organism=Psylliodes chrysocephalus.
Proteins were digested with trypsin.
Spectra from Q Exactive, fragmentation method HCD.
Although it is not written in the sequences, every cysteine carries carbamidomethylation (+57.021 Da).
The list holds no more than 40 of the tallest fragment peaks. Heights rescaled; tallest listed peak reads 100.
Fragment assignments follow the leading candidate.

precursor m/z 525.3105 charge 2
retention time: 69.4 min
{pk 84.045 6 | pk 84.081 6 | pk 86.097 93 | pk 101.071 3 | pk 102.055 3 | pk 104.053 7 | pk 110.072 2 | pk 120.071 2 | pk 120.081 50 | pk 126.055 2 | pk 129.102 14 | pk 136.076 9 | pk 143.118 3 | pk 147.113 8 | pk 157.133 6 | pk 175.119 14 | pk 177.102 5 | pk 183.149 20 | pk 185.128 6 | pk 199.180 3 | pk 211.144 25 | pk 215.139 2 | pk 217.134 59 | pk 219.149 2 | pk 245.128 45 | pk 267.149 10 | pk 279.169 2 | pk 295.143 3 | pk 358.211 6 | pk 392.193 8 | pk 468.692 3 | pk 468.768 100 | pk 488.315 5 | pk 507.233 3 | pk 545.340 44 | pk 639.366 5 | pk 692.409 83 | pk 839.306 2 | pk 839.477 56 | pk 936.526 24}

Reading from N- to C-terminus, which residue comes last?
Arginine (R).

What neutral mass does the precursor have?
Using (m/z − 1.00728) × 2, the mass is 1048.606 Da.

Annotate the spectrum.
[(468.768, "y8²⁺"), (86.097, "immonium L/I"), (692.409, "y6"), (217.134, "internal-PF-CO"), (839.477, "y7"), (120.081, "immonium F"), (245.128, "internal-PF"), (545.340, "y5"), (211.144, "b2"), (936.526, "y8"), (183.149, "a2"), (175.119, "y1"), (267.149, "internal-FF-CO"), (358.211, "b3"), (488.315, "y4"), (295.143, "internal-FF")]

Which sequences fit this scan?
IPFFGSLLR (firm, 99%)

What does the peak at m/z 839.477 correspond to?
m/z 839.477 is due to y7, that is, the last 7 residues (FFGSLLR), charge 1+.

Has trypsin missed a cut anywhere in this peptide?
The peptide contains none.

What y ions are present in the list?
y1, y4, y5, y6, y7 and y8.

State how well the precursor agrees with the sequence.
Calculated m/z: 525.3108; error: -0.5 ppm.